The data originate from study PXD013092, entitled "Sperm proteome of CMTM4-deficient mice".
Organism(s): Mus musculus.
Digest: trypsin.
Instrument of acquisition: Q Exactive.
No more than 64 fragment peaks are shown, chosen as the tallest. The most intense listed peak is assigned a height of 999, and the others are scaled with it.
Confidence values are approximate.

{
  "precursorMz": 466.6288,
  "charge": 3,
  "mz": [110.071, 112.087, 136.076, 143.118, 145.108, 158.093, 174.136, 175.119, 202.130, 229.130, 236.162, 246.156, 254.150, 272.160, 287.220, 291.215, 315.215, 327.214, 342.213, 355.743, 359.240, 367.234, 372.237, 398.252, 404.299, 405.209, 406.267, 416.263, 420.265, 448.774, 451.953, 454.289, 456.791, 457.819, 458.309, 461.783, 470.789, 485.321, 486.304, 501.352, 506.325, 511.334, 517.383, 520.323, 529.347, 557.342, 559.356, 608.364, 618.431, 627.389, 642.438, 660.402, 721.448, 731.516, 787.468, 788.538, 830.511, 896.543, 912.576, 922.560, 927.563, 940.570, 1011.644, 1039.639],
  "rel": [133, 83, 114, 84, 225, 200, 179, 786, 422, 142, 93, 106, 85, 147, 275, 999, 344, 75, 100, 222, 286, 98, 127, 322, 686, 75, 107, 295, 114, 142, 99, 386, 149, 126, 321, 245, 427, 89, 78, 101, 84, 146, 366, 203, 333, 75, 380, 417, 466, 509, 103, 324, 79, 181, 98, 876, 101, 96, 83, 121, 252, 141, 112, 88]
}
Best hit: [+144.1021]-GIRPGLTTVLAR (prob. 99%)
Calculated monoisotopic mass: 1396.8636 Da
Mass error: +0.7 ppm
Backbone bonds with an ion: 10 of 11
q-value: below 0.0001
From protein: DnaJ homolog subfamily C member 11 (Dnajc11, Q5U458)
Species: Mus musculus
Precursor neutral mass: 1396.865 Da
Marked peaks: y1 = 175.119; b8++ = 470.789; b1 = 202.130; b5-NH3 = 608.364; b3-NH3 = 454.289; y5 = 559.356; b2 = 315.215; y6 = 660.402; y4 = 458.309; y3 = 359.240; a2 = 287.220; y9 = 927.563; b8-H2O++ = 461.783; cleaved tag = 145.108; b9++ = 520.323; y1-NH3 = 158.093; a1 = 174.136; GLT internal = 272.160; y2-NH3 = 229.130; b8 = 940.570; b8-H2O = 922.560; b7++ = 420.265; a9 = 1011.644; y2 = 246.156; y8 = 830.511; y3-NH3 = 342.213; b3++ = 236.162; b9 = 1039.639; GLT-H2O internal = 254.150; immonium R-NH3 = 112.087; a8 = 912.576; b6-NH3 = 721.448